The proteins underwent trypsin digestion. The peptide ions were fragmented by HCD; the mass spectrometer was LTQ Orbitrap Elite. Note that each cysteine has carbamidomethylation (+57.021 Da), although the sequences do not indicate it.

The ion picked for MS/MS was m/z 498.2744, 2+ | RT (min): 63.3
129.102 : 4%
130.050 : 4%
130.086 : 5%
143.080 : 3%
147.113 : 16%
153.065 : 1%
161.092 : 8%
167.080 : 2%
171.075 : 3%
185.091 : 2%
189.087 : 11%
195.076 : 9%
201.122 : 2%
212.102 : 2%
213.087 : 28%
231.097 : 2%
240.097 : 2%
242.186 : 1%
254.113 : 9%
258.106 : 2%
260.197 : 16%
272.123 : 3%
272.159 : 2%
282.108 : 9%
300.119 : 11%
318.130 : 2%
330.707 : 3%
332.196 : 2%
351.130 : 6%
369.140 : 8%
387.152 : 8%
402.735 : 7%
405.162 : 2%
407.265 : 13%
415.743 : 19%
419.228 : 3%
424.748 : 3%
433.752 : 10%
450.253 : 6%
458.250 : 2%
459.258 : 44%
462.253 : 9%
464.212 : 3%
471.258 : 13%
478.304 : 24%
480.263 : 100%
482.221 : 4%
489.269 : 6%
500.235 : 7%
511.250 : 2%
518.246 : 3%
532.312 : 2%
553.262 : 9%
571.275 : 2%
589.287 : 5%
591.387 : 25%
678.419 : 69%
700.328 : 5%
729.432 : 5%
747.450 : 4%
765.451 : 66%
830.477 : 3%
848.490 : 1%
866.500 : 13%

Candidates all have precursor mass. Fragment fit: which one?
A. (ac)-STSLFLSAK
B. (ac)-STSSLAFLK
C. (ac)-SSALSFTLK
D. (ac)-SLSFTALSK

Select B ((ac)-STSSLAFLK).

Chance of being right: 0.99
Explained peaks:
ion	m/z
y1-18	129.10
b1	130.05
y1-17	130.09
y1	147.11
internal TS-28	161.09
internal TS-18	171.08
internal TS	189.09
internal SL	201.12
b2-18	213.09
b2	231.10
y2-18	242.19
y2	260.20
internal SLA	272.16
b3-18	300.12
b3	318.13
y6-18^2	330.71
internal LAF	332.20
b4-18	387.15
b4	405.16
y3	407.27
internal SLAF	419.23
y8-18^2	424.75
y8^2	433.75
y4	478.30
p-18^2	489.27
b5-18	500.24
b5	518.25
b6-18	571.28
b6	589.29
y5	591.39
y6	678.42
y7	765.45
y8-18	848.49
y8	866.50